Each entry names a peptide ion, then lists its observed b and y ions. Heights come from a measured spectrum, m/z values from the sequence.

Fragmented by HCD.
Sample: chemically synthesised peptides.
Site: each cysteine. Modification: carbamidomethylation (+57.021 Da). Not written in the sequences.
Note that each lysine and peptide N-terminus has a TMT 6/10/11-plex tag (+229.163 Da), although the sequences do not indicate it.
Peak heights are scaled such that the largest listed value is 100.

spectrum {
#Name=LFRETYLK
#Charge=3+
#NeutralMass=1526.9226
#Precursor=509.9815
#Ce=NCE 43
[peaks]
323.716 = 19 <b3++>
343.254 = 45 <b1+>
376.276 = 100 <y1+>
388.237 = 5 <b4++>
438.761 = 7 <b5++>
489.360 = 71 <y2+>
519.811 = 3 <y6++>
520.292 = 8 <b6++>
576.834 = 5 <b7++>
593.345 = 8 <y7++>
646.424 = 2 <b3+>
652.423 = 24 <y3+>
753.471 = 12 <y4+>
775.466 = 1 <b4+>
876.514 = 2 <b5+>
882.513 = 9 <y5+>
1039.577 = 2 <b6+>
1152.661 = 1 <b7+>
}

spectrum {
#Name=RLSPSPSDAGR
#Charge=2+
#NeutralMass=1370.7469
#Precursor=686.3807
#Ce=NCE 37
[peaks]
175.119 = 32 <y1+>
232.140 = 3 <y2+>
303.178 = 100 <y3+>
386.271 = 18 <b1+>
418.204 = 3 <y4+>
535.296 = 26 <b8++>
570.814 = 4 <b9++>
586.387 = 6 <b3+>
599.325 = 11 <b10++>
602.289 = 5 <y6+>
770.472 = 6 <b5+>
786.374 = 17 <y8+>
873.406 = 14 <y9+>
954.557 = 3 <b7+>
986.490 = 29 <y10+>
1069.584 = 95 <b8+>
1197.642 = 18 <b10+>
}

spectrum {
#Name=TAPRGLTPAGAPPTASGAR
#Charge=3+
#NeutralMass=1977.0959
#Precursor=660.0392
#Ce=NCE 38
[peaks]
175.119 = 4 <y1+>
328.208 = 2 <b4++>
330.177 = 3 <y7++>
331.218 = 1 <b1+>
378.704 = 13 <y8++>
402.255 = 2 <b2+>
461.247 = 1 <y5+>
463.785 = 3 <b7++>
547.830 = 2 <b9++>
562.294 = 1 <y6+>
576.340 = 7 <b10++>
611.859 = 15 <b11++>
659.347 = 9 <y7+>
660.385 = 100 <b12++>
756.400 = 11 <y8+>
759.435 = 2 <b14++>
788.931 = 1 <y17++>
794.954 = 1 <b15++>
824.450 = 1 <y18++>
866.981 = 1 <b17++>
884.458 = 3 <y10+>
902.499 = 2 <b18++>
955.496 = 1 <y11+>
1052.548 = 5 <y12+>
1222.711 = 3 <b11+>
}

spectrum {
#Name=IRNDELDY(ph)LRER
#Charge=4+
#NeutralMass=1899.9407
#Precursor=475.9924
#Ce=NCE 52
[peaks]
175.119 = 73 <y1+>
230.635 = 7 <y3++>
250.181 = 18 <b2++>
287.177 = 8 <y4++>
304.162 = 36 <y2+>
307.203 = 10 <b3++>
311.139 = 2 <y6+++>
343.254 = 28 <b1+>
364.716 = 100 <b4++>
408.692 = 15 <y5++>
429.238 = 21 <b5++>
460.263 = 2 <y3+>
466.205 = 7 <y6++>
485.780 = 3 <b6++>
522.747 = 2 <y7++>
543.293 = 19 <b7++>
613.398 = 2 <b3+>
728.425 = 4 <b4+>
857.468 = 3 <b5+>
}

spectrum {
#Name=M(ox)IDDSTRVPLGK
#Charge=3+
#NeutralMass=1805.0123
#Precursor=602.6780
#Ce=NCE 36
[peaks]
322.221 = 16 <y4++>
371.755 = 1 <y5++>
376.276 = 8 <y1+>
377.206 = 5 <b1+>
433.297 = 29 <y2+>
449.805 = 9 <y6++>
500.329 = 7 <y7++>
532.766 = 13 <b7++>
543.845 = 100 <y8++>
546.381 = 14 <y3+>
601.359 = 55 <y9++>
605.317 = 6 <b3+>
643.434 = 89 <y4+>
658.872 = 9 <y10++>
715.414 = 19 <y11++>
720.344 = 11 <b4+>
742.502 = 21 <y5+>
807.376 = 3 <b5+>
908.423 = 2 <b6+>
}

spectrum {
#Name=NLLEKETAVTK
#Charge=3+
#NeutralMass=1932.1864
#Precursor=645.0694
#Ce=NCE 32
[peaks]
344.213 = 36 <b1+>
376.276 = 27 <y1+>
457.297 = 36 <b2+>
477.323 = 55 <y2+>
528.845 = 38 <b5++>
570.381 = 26 <b3+>
576.392 = 42 <y3+>
593.366 = 100 <b6++>
617.892 = 74 <y7++>
643.890 = 73 <b7++>
647.429 = 39 <y4+>
679.408 = 90 <b8++>
682.414 = 38 <y8++>
699.424 = 37 <b4+>
728.942 = 70 <b9++>
738.956 = 67 <y9++>
748.477 = 57 <y5+>
779.466 = 22 <b10++>
795.498 = 46 <y10++>
877.519 = 24 <y6+>
1357.809 = 5 <b8+>
1456.878 = 5 <b9+>
}

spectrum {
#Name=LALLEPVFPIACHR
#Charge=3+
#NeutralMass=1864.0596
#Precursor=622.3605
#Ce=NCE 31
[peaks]
175.119 = 4 <y1+>
312.178 = 1 <y2+>
328.668 = 1 <y5++>
343.254 = 2 <b1+>
377.195 = 35 <y6++>
414.291 = 4 <b2+>
450.729 = 23 <y7++>
472.209 = 3 <y3+>
527.375 = 22 <b3+>
543.246 = 17 <y4+>
548.790 = 7 <y9++>
640.460 = 28 <b4+>
656.330 = 13 <y5+>
753.382 = 93 <y6+>
769.502 = 100 <b5+>
866.555 = 5 <b6+>
900.451 = 35 <y7+>
965.623 = 29 <b7+>
999.519 = 5 <y8+>
1096.572 = 10 <y9+>
1112.692 = 8 <b8+>
}

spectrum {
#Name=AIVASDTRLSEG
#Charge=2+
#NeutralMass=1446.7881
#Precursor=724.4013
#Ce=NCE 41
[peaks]
205.082 = 2 <y2+>
292.114 = 3 <y3+>
301.207 = 49 <b1+>
405.198 = 1 <y4+>
414.291 = 41 <b2+>
513.360 = 31 <b3+>
522.306 = 4 <b8++>
561.299 = 6 <y5+>
584.397 = 22 <b4+>
662.347 = 100 <y6+>
671.429 = 9 <b5+>
686.885 = 2 <b11++>
777.374 = 2 <y7+>
786.456 = 35 <b6+>
864.406 = 3 <y8+>
887.504 = 4 <b7+>
935.443 = 9 <y9+>
1034.511 = 11 <y10+>
1147.595 = 8 <y11+>
}

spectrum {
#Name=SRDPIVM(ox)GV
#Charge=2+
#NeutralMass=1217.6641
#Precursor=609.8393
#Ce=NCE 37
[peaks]
118.086 = 11 <y1+>
175.108 = 24 <y2+>
317.202 = 4 <b1+>
322.143 = 27 <y3+>
343.195 = 9 <b4++>
399.737 = 55 <b5++>
421.212 = 9 <y4+>
449.271 = 100 <b6++>
473.303 = 10 <b2+>
522.789 = 35 <b7++>
551.300 = 11 <b8++>
588.330 = 63 <b3+>
631.348 = 12 <y6+>
798.467 = 25 <b5+>
897.536 = 29 <b6+>
1044.571 = 3 <b7+>
}

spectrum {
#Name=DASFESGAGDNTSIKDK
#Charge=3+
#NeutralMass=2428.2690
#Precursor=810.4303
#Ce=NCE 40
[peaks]
345.197 = 68 <b1+>
376.276 = 100 <y1+>
416.234 = 33 <b2+>
424.784 = 7 <y3++>
481.326 = 7 <y4++>
491.303 = 24 <y2+>
503.266 = 46 <b3+>
524.842 = 6 <y5++>
575.366 = 12 <y6++>
650.335 = 31 <b4+>
689.901 = 3 <y8++>
718.411 = 5 <y9++>
753.930 = 5 <y10++>
779.377 = 40 <b5+>
825.957 = 5 <y12++>
848.561 = 17 <y3+>
866.409 = 18 <b6+>
923.431 = 20 <b7+>
961.645 = 8 <y4+>
964.012 = 4 <y14++>
994.468 = 11 <b8+>
1027.508 = 8 <b16++>
1048.677 = 10 <y5+>
1051.489 = 6 <b9+>
1166.516 = 25 <b10+>
}

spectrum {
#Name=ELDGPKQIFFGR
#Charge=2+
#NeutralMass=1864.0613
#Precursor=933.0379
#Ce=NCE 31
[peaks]
175.119 = 5 <y1+>
232.140 = 3 <y2+>
359.213 = 13 <b1+>
379.209 = 2 <y3+>
472.297 = 5 <b2+>
526.277 = 4 <y4+>
587.324 = 64 <b3+>
611.369 = 2 <y8++>
613.861 = 2 <b7++>
639.880 = 100 <y9++>
644.345 = 3 <b4+>
670.403 = 3 <b8++>
697.393 = 2 <y10++>
743.937 = 3 <b9++>
753.935 = 10 <y11++>
767.420 = 3 <y6+>
817.471 = 2 <b10++>
845.982 = 4 <b11++>
1098.656 = 2 <b6+>
1221.731 = 3 <y8+>
1226.714 = 3 <b7+>
1278.752 = 52 <y9+>
1339.799 = 2 <b8+>
1393.779 = 5 <y10+>
1486.867 = 1 <b9+>
1506.863 = 4 <y11+>
}